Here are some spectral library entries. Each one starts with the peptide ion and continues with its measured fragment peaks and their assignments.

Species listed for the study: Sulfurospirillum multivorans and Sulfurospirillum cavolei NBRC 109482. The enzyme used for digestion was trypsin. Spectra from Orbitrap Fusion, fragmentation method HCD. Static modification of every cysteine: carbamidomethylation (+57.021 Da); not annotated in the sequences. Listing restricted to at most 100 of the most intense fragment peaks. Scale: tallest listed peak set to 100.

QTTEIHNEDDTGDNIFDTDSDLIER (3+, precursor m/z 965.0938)
<peaks>
> 110.07=4 = imm(H)
> 120.08=10 = imm(F)
> 134.51=3
> 173.45=4
> 175.12=10 = y1
> 185.09=4
> 200.14=5 = internal-NI-CO
> 202.12=3 = a2
> 212.10=2 = b2-H2O
> 213.09=3 = b2-NH3
> 217.08=3 = internal-DT
> 228.13=3 = internal-NI
> 230.08=4 = internal-DN
> 230.11=5 = b2
> 263.10=4 = internal-FD
> 274.10=4 = internal-DTG
> 287.10=6 = internal-GDN
> 304.16=8 = y2
> 307.12=2
> 324.15=19
> 388.15=4 = internal-TGDN
> 390.20=2
> 400.18=2 = internal-GDNI
> 408.19=3
> 417.25=8 = y3
> 442.19=4 = b4-H2O
> 443.18=3 = b4-NH3
> 453.19=24
> 460.20=3 = b4
> 530.33=13 = y4
> 538.28=3
> 555.28=4 = b5-H2O
> 566.27=18
> 583.24=3 = b10-H2O 2+
> 596.78=3 = y10-H2O 2+
> 611.21=2
> 625.25=3
> 633.77=3 = b11-H2O 2+
> 634.26=4 = b11-NH3 2+
> 642.31=2
> 645.36=5 = y5
> 662.28=3 = b12-H2O 2+
> 685.35=7
> 692.34=3 = b6-H2O
> 693.32=3 = b6-NH3
> 710.35=3 = b6
> 711.28=5
> 713.34=24
> 719.79=14 = b13-H2O 2+
> 728.80=11 = b13 2+
> 732.39=22 = y6
> 754.30=3
> 756.38=4
> 759.29=3
> 759.78=2
> 762.81=4
> 767.81=4
> 768.30=9
> 771.82=3
> 776.81=24 = b14-H2O 2+
> 779.37=4
> 784.38=28
> 785.82=16 = b14 2+
> 810.84=3
> 819.36=2
> 819.85=5
> 824.35=2
> 824.84=4
> 833.35=8 = b15-H2O 2+
> 833.85=14 = b15-NH3 2+
> 842.36=6 = b15 2+
> 847.42=18 = y7
> 884.30=2
> 901.46=2
> 930.46=2 = y8-H2O
> 936.41=4 = b8-NH3
> 947.45=4
> 948.47=35 = y8
> 953.43=2 = b8
> 953.75=2
> 998.34=4
> 1045.48=5 = y9-H2O
> 1051.43=5 = b9-NH3
> 1063.49=60 = y9
> 1111.43=3
> 1165.48=2 = b10-H2O
> 1166.46=8 = b10-NH3
> 1183.49=3 = b10
> 1192.55=9 = y10-H2O
> 1210.56=100 = y10
> 1220.54=3
> 1249.50=2
> 1267.51=4 = b11-NH3
> 1284.53=2 = b11
> 1323.64=6 = y11
> 1437.69=3 = y12
> 1439.56=4 = b13-NH3
> 1456.58=3 = b13
> 1553.60=6 = b14-NH3
> 1570.63=3 = b14
</peaks>
Conf.: 99%

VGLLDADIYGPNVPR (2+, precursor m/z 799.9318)
<peaks>
> 114.50=1
> 120.08=2
> 129.10=2 = a2
> 135.18=2
> 136.08=2 = imm(Y)
> 143.12=3 = internal-GL-CO
> 157.10=7 = b2
> 169.10=3
> 171.11=5 = internal-GL
> 173.45=6
> 175.12=4 = y1
> 199.18=4 = internal-LL-CO
> 201.12=1 = internal-LD-CO
> 225.16=12
> 227.18=3 = internal-LL
> 229.12=4 = internal-LD
> 239.18=1
> 255.14=3 = y2-NH3
> 270.18=51 = b3
> 272.12=3
> 272.17=36 = y2
> 284.20=7 = internal-GLL
> 286.14=1
> 296.20=2
> 300.16=5 = internal-LDA
> 302.10=4 = internal-DAD
> 338.24=4
> 339.17=1
> 339.20=2
> 342.20=5 = internal-LLD
> 343.16=4
> 355.27=12 = a4
> 357.18=4
> 357.21=2
> 367.20=2
> 368.19=2 = internal-GPNV
> 371.24=4 = y3
> 383.27=6 = b4
> 385.21=6
> 387.19=1
> 397.17=2
> 399.22=10 = internal-GLLD
> 411.22=1
> 415.18=13 = internal-LDAD
> 428.25=2
> 438.23=1
> 452.29=4
> 456.25=5
> 468.26=1 = y4-NH3
> 470.26=4
> 470.30=2 = a5
> 472.20=1
> 480.28=8 = b5-H2O
> 485.28=2 = y4
> 498.29=8 = b5
> 500.27=2
> 503.26=1
> 510.26=1
> 524.31=2
> 528.27=6
> 531.26=2
> 541.33=2 = a6
> 551.32=3 = b6-H2O
> 553.26=1
> 566.36=1
> 567.28=2
> 569.33=4 = b6
> 571.27=4
> 578.25=2
> 582.34=25 = y5
> 585.29=6
> 622.33=2 = y6-NH3
> 638.35=3
> 639.36=79 = y6
> 656.36=1 = a7
> 666.35=5 = b7-H2O
> 684.36=17 = b7
> 691.33=1
> 698.37=3
> 748.35=1
> 752.42=2
> 769.45=2 = a8
> 779.43=2 = b8-H2O
> 785.39=2 = y7-NH3
> 797.44=5 = b8
> 802.42=100 = y7
> 847.42=2
> 915.51=43 = y8
> 945.43=1
> 960.50=2 = b9
> 1013.51=1 = y9-NH3
> 1017.53=1 = b10
> 1030.53=51 = y9
> 1058.52=1
> 1101.57=44 = y10
> 1198.59=2 = y11-H2O
> 1199.57=2 = y11-NH3
> 1216.60=78 = y11
> 1329.68=20 = y12
> 1499.79=2 = y14
</peaks>
Conf.: 99%

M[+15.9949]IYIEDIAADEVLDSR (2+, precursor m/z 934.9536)
<peaks>
> 110.07=6
> 120.08=15
> 129.10=22
> 130.09=7
> 136.08=29 = imm(Y)
> 141.10=4
> 147.11=15
> 169.13=15
> 171.11=4
> 173.13=7
> 173.45=30
> 175.12=11 = y1
> 183.15=4
> 185.16=4
> 187.11=13
> 187.14=5
> 197.13=7 = b2-CH4SO
> 199.18=10
> 201.12=10
> 215.10=8
> 215.14=7 = internal-IE-CO
> 217.08=4 = internal-ED-CO
> 218.15=4
> 226.16=4
> 227.18=9
> 233.13=80 = a2
> 242.15=7
> 243.13=6 = internal-IE
> 244.09=5
> 244.17=21
> 245.08=4 = internal-ED
> 248.07=5
> 249.16=16 = internal-IY-CO
> 258.14=6
> 261.13=63 = b2
> 262.15=45 = y2
> 277.15=10 = internal-IY
> 282.18=4
> 298.14=5 = internal-LDS-H2O
> 300.12=6
> 300.16=6 = internal-DIA
> 316.15=8 = internal-LDS
> 332.16=5
> 343.23=6
> 348.19=5
> 357.25=6
> 358.16=4 = internal-IED
> 360.19=11 = b3-CH4SO
> 363.10=14
> 374.24=7
> 377.18=10 = y3
> 391.13=4
> 396.20=7 = a3
> 414.27=4
> 424.19=100 = b3
> 434.17=6
> 460.22=6
> 462.17=9
> 490.26=11 = y4
> 509.28=11 = a4
> 521.22=9 = internal-YIED
> 537.27=14 = b4
> 557.24=4
> 575.25=7
> 589.33=8 = y5
> 647.35=4
> 666.32=6 = b5
> 685.35=4
> 718.37=22 = y6
> 776.92=4
> 781.34=14 = b6
> 809.46=5
> 833.40=22 = y7
> 866.43=5 = a7
> 870.43=5
> 880.40=4
> 894.43=4 = b7
> 897.45=5
> 899.46=5
> 904.44=42 = y8
> 911.46=6
> 931.51=6
> 975.48=90 = y9
> 983.52=5
> 1059.07=4
> 1067.50=10
> 1071.10=5
> 1071.61=8
> 1088.56=27 = y10
> 1129.12=5
> 1180.58=9
> 1198.62=6
> 1203.59=44 = y11
> 1212.60=4
> 1293.67=8
> 1314.62=8 = y12-H2O
> 1332.63=71 = y12
> 1406.75=6
> 1445.71=39 = y13
> 1608.78=33 = y14
</peaks>
Conf.: 99%

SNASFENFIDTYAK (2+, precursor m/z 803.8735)
<peaks>
> 115.05=3
> 120.08=14 = imm(F)
> 129.10=9 = y1-H2O
> 130.09=4 = y1-NH3
> 136.08=7 = imm(Y)
> 147.11=10 = y1
> 157.06=10
> 158.09=2 = internal-NA-CO
> 159.08=4 = internal-AS
> 167.05=4
> 173.45=3
> 173.45=4
> 174.09=6 = a2
> 175.12=2
> 184.07=2 = b2-H2O
> 185.06=10 = b2-NH3
> 186.09=4 = internal-NA
> 200.14=2 = y2-H2O
> 201.12=2 = y2-NH3
> 202.08=100 = b2
> 207.11=7 = internal-SF-CO
> 218.15=16 = y2
> 228.10=5
> 235.11=6 = internal-SF
> 238.08=2
> 244.09=3 = internal-EN
> 245.12=2 = a3
> 249.12=3 = internal-FE-CO
> 255.11=7 = b3-H2O
> 256.09=9 = b3-NH3
> 258.11=2
> 262.12=3 = internal-NF
> 272.17=3
> 273.12=41 = b3
> 277.12=7 = internal-FE
> 283.10=2
> 288.13=5
> 297.12=5
> 298.10=2
> 304.13=2
> 315.13=13
> 324.13=2
> 325.11=13
> 332.16=2 = a4
> 342.14=16 = b4-H2O
> 343.12=10 = b4-NH3
> 346.14=2 = internal-SFE-H2O
> 360.15=10 = b4
> 362.13=2 = internal-DTY-H2O
> 364.15=2 = internal-SFE
> 373.15=2 = internal-FEN-H2O
> 375.17=3
> 375.20=2 = internal-NFI
> 380.15=2 = internal-DTY
> 381.21=15 = y3
> 389.15=2
> 391.16=6 = internal-FEN
> 417.18=2
> 418.17=2
> 427.16=2
> 435.19=2 = internal-ASFE
> 444.19=5
> 451.18=3 = internal-DTYA
> 459.22=2
> 461.21=3
> 462.20=3
> 471.20=2
> 472.18=5
> 478.19=2 = internal-SFEN
> 479.23=2 = a5
> 482.26=27 = y4
> 489.21=8 = b5-H2O
> 507.22=2 = b5
> 532.20=2
> 538.23=3 = internal-FENF
> 579.28=3 = y5-H2O
> 597.29=37 = y5
> 601.23=3
> 618.25=3 = b6-H2O
> 625.26=3
> 636.26=2 = b6
> 681.86=2
> 682.36=4
> 702.31=2
> 709.37=2
> 710.37=29 = y6
> 786.36=2
> 857.44=24 = y7
> 880.35=2 = b8-NH3
> 897.37=2 = b8
> 954.46=3 = y8-NH3
> 971.48=40 = y8
> 1082.52=8 = y9-H2O
> 1090.64=2
> 1100.53=42 = y9
> 1136.62=2
> 1247.60=33 = y10
> 1316.62=4 = y11-H2O
> 1334.63=32 = y11
> 1405.67=12 = y12
</peaks>
Conf.: 99%

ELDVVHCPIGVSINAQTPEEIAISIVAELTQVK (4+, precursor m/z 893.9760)
<peaks>
> 110.07=8 = imm(H)
> 120.08=14
> 129.10=21 = y1-H2O
> 130.09=10 = y1-NH3
> 136.08=24
> 147.11=14 = y1
> 157.13=4
> 171.11=5 = internal-IG
> 173.13=9 = internal-SI-CO
> 173.45=100
> 173.46=13
> 175.12=5
> 183.11=5 = internal-SI-H2O
> 186.09=6 = internal-NA
> 201.12=11 = internal-SI
> 213.09=7
> 213.16=6 = internal-IV
> 215.14=9 = a2
> 226.12=6
> 227.10=11 = internal-PE
> 229.12=6 = internal-LD
> 230.11=8 = internal-QT
> 243.13=7 = b2
> 245.13=4
> 246.18=6 = y2
> 254.15=11
> 300.19=6 = internal-VSI
> 315.17=5 = internal-SIN
> 356.15=24 = internal-PEE
> 356.23=6 = y3-H2O
> 357.21=9 = y3-NH3
> 374.24=12 = y3
> 415.19=7 = internal-NAQT
> 416.29=5
> 441.24=5
> 469.23=10 = internal-PEEI
> 475.29=31 = y4
> 482.26=5
> 509.26=4
> 540.27=11 = internal-PEEIA
> 560.78=6 = b10 2+
> 588.37=15 = y5
> 597.26=7
> 644.82=10 = b12-H2O 2+
> 645.32=11 = b12-H2O 2+ iso1
> 653.35=9 = internal-PEEIAI
> 653.83=5 = b12 2+
> 660.37=7
> 668.30=8
> 688.40=5
> 693.36=4 = b6
> 699.41=5 = y6-H2O
> 717.42=28 = y6
> 722.38=7
> 747.40=7
> 767.37=7
> 787.47=4
> 788.45=59 = y7
> 797.48=8
> 802.91=17 = b15 2+
> 829.44=5
> 843.53=5
> 846.44=5
> 853.39=11 = b7
> 858.43=6 = b16-NH3 2+
> 870.49=5 = y16 2+
> 887.52=57 = y8
> 891.90=4
> 900.48=5
> 908.95=9 = b17-NH3 2+
> 910.56=10
> 917.46=11 = b17 2+
> 921.02=4 = y17 2+
> 936.45=5
> 943.53=7
> 971.59=6
> 1000.60=14 = y9
> 1006.59=5
> 1009.51=4
> 1045.51=4 = b9-H2O
> 1052.54=5
> 1063.52=17 = b9
> 1086.52=11 = b20-NH3 2+
> 1087.64=43 = y10
> 1095.03=8 = b20 2+
> 1120.54=8 = b10
> 1134.65=6
> 1142.57=6 = b21-H2O 2+
> 1152.08=5
> 1178.08=10 = b22-H2O 2+
> 1200.72=14 = y11
> 1219.62=21 = b11
> 1271.76=11 = y12
> 1278.64=7 = b24-NH3 2+
> 1288.64=10 = b12-H2O
> 1289.64=10 = b12-H2O iso1
> 1294.63=12
> 1306.65=9 = b12
> 1420.74=6
> 1834.92=4
</peaks>
Conf.: 99%